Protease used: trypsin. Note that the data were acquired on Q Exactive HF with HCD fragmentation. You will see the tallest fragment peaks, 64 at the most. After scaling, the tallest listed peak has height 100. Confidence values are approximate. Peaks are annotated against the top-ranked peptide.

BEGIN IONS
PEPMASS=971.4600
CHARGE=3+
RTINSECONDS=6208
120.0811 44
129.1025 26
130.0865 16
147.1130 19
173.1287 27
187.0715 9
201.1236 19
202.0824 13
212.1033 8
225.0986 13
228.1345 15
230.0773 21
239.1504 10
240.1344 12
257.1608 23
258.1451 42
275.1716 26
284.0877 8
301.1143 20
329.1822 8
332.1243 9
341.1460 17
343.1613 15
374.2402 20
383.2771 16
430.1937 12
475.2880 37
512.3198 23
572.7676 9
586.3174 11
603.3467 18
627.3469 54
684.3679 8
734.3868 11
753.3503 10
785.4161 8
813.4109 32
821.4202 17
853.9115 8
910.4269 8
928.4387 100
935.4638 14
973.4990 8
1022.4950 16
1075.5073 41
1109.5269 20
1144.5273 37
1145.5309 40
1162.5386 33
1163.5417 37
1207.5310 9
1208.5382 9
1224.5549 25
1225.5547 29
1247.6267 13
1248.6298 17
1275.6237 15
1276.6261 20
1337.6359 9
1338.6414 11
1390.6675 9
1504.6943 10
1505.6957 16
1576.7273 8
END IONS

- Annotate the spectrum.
  y1 = 147.1130, y2 = 275.1716, y3 = 374.2402, y4 = 475.2880, y5 = 603.3467, y6 = 734.3868, y7 = 821.4202, y8 = 935.4638, y9 = 1022.4950, y10 = 1109.5269, y11 = 1224.5549, y12 = 1337.6359, b3 = 383.2771, b4 = 512.3198, b5 = 627.3469, b6 = 684.3679, b7 = 813.4109, b8 = 928.4387, b9 = 1075.5073, b10 = 1162.5386, b11 = 1275.6237, b13 = 1504.6943, y1-18 = 129.1025, y1-17 = 130.0865, y2-18 = 257.1608, y2-17 = 258.1451, y5-17 = 586.3174, y11-17 = 1207.5310, y13-18 = 1390.6675, y14-18 = 1505.6957, y14-18^2 = 753.3503, b8-18 = 910.4269, b10-18 = 1144.5273, b10-18^2 = 572.7676, a7 = 785.4161, a11 = 1247.6267, SL-28 internal = 173.1287, GE internal = 187.0715, SL internal = 201.1236, SN internal = 202.0824, LN internal = 228.1345, ND internal = 230.0773, NDA internal = 301.1143, QTV internal = 329.1822, LND internal = 343.1613, SLND internal = 430.1937, F immonium = 120.0811, b10-18+i = 1145.5309, b10+i = 1163.5417, y11-17+i = 1208.5382, y11+i = 1225.5547, a11+i = 1248.6298, b11+i = 1276.6261, y12+i = 1338.6414

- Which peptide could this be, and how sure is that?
  RLLEDGEDFSLNDALDSSNSMQTVQK
ID confidence: 0.99

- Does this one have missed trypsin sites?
  Yes, 1; the enzyme did not cut after R1.

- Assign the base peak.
  Peak m/z 928.4387 -> b8: the first 8 residues (RLLEDGED), charge 1+.

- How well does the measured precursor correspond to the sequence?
  The deviation from the calculated m/z of 971.4575 is +2.6 ppm.

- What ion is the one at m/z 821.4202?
  For m/z 821.4202, the assignment is y7: the last 7 residues (SMQTVQK), charge 1+.